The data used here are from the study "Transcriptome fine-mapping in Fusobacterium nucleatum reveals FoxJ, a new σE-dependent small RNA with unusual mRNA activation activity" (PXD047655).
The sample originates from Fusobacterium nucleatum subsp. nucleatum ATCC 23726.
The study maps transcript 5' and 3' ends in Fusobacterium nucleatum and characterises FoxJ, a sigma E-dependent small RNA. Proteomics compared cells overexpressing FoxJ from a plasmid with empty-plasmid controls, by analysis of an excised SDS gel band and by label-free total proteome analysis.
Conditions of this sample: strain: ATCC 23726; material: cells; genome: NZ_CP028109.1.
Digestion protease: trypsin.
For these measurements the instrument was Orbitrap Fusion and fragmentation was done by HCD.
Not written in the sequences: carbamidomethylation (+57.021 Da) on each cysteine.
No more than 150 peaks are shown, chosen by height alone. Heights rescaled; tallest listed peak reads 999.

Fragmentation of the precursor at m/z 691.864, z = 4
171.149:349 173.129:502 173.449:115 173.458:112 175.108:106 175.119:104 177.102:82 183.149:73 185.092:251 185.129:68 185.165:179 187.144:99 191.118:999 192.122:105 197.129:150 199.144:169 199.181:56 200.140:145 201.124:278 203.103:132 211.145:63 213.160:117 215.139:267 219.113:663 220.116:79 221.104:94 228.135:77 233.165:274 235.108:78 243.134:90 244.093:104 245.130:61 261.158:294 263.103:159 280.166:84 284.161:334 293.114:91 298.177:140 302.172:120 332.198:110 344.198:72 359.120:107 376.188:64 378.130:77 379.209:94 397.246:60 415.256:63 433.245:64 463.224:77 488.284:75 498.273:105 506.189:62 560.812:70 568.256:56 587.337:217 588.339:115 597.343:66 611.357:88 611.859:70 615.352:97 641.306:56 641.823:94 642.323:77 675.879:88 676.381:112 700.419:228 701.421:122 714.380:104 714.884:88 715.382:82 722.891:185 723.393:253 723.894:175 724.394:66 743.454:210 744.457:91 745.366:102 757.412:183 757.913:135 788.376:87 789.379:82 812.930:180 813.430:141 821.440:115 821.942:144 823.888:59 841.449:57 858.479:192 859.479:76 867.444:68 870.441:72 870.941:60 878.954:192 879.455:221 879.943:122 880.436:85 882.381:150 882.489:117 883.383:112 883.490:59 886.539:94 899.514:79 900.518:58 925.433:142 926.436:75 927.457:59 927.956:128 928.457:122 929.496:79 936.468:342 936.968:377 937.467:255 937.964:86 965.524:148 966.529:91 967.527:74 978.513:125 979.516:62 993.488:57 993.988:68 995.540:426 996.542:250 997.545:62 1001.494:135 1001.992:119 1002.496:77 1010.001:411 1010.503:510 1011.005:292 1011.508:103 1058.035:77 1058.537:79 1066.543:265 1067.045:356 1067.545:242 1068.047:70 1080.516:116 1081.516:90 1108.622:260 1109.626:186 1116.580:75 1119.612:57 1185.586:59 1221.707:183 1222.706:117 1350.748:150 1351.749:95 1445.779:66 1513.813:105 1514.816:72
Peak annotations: 173.129 (int. TV-CO); 175.108 (int. TT-CO); 185.092 (int. TT-H2O); 185.165 (int. VL-CO); 187.144 (int. IT-CO); 191.118 (a2); 192.122 (a2 M+1); 197.129 (int. IT-H2O); 200.140 (int. NI-CO); 201.124 (int. TV); 203.103 (int. TT); 213.160 (int. VL); 215.139 (int. IT); 219.113 (b2); 220.116 (b2 M+1); 228.135 (int. NI); 235.108 (int. FD-CO); 243.134 (int. EL); 244.093 (int. DQ); 261.158 (y2); 263.103 (int. FD); 284.161 (int. TTV-H2O); 293.114 (int. YE); 302.172 (int. TTV); 332.198 (b3); 359.120 (int. DDQ); 376.188 (int. LFD); 378.130 (int. FDD); 415.256 (int. ITTV); 433.245 (b4); 488.284 (y4); 498.273 (y8(2+)); 506.189 (int. FDDQ); 611.357 (y10(2+)); 611.859 (y10(2+) M+1); 615.352 (b6-H2O); 675.879 (y11(2+)); 676.381 (y11(2+) M+1); 743.454 (y6); 744.457 (y6 M+1); 757.412 (y12(2+)); 757.913 (y12(2+) M+1); 812.930 (y13-NH3(2+)); 813.430 (y13-NH3(2+) M+1); 821.440 (y13(2+)); 821.942 (y13(2+) M+1); 841.449 (y7-NH3); 858.479 (y7); 859.479 (y7 M+1); 870.441 (y14-NH3(2+)); 870.941 (y14-NH3(2+) M+1); 878.954 (y14(2+)); 879.455 (y14(2+) M+1); 927.457 (y15-H2O(2+)); 927.956 (y15-NH3(2+)); 928.457 (y15-NH3(2+) M+1); 936.468 (y15(2+)); 936.968 (y15(2+) M+1); 937.467 (y15(2+) M+2); 937.964 (y15(2+) M+3); 978.513 (y8-NH3); 979.516 (y8-NH3 M+1); 995.540 (y8); 996.542 (y8 M+1); 997.545 (y8 M+2); 1001.494 (y16-NH3(2+)); 1001.992 (y16-NH3(2+) M+1); 1002.496 (y16-NH3(2+) M+2); 1010.001 (y16(2+)); 1010.503 (y16(2+) M+1); 1011.005 (y16(2+) M+2); 1011.508 (y16(2+) M+3); 1058.035 (y17-NH3(2+)); 1058.537 (y17-NH3(2+) M+1); 1066.543 (y17(2+)); 1067.045 (y17(2+) M+1); 1067.545 (y17(2+) M+2); 1068.047 (y17(2+) M+3); 1108.622 (y9); 1109.626 (y9 M+1); 1221.707 (y10); 1222.706 (y10 M+1); 1350.748 (y11); 1351.749 (y11 M+1); 1513.813 (y12); 1514.816 (y12 M+1)
Putative IDs:
- AFITTVLFDDQYELLHDRVNINK | almost certain, 99%
PTMs: none | Elemental formula: C126H194N32O38 | Calculated mass: 2763.4232 Da | Share of listed intensity explained: 69% | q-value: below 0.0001 | Protein match: von Willebrand factor type A domain protein (HMPREF0397_0202, D5RAG7) | Location: 71-93